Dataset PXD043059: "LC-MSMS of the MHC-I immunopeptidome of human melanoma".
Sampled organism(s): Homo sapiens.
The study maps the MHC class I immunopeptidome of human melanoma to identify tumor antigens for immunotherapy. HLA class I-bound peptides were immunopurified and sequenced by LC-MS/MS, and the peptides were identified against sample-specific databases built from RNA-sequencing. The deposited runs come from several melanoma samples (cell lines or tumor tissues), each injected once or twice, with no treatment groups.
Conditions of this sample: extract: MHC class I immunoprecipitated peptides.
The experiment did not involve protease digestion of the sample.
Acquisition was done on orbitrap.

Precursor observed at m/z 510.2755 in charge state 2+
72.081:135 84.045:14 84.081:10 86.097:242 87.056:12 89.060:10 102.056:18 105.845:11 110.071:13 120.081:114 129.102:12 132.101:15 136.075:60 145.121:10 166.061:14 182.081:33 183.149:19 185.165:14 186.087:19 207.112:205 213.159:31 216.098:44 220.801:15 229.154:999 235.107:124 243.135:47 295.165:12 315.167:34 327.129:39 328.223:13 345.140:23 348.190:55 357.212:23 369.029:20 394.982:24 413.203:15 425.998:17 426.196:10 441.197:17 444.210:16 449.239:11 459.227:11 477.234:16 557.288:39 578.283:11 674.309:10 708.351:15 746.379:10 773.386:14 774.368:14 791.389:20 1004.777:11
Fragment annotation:
immonium V: 72.08
immonium E-H2O: 84.05
immonium L/I: 86.10
immonium N: 87.06
immonium E: 102.06
immonium F: 120.08
y1+: 132.10
a2+: 207.11
internal TN: 216.10
y2+: 229.15
b2+: 235.11
internal LE: 243.14
internal TNV: 315.17
internal ETN-H2O: 327.13
y3+: 328.22
internal ETN: 345.14
b3+: 348.19
internal ETNV: 444.21
a4+: 449.24
b4-H2O+: 459.23
b4+: 477.23
b5+: 578.28
b6-H2O+: 674.31
b7-H2O+: 773.39
b7-NH3+: 774.37
b7+: 791.39
Putative peptide: SFLETNVPL (0.99)
Monoisotopic mass: 1018.5335 Da | Error: +2.9 ppm | Intensity explained: 82% | Backbone bonds with an ion: 7 of 8 | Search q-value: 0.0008